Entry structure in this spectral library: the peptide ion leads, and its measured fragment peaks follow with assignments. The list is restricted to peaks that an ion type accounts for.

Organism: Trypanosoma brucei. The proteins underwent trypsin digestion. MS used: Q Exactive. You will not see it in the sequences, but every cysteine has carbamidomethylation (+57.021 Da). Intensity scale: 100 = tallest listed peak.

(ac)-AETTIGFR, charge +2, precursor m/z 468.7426
74.061 ... 17 = Imm-T
84.045 ... 20 = Imm-E-H2O
86.060 ... 24 = a1
86.097 ... 80 = Imm-L/I
102.055 ... 100 = Imm-E
114.055 ... 37 = b1
120.081 ... 18 = Imm-F
158.092 ... 13 = y1-NH3
175.119 ... 30 = y1
243.098 ... 14 = b2
362.179 ... 6 = y3-NH3
379.205 ... 42 = y3
492.289 ... 31 = y4
593.343 ... 18 = y5
694.383 ... 16 = y6
Conf.: near certain, 99%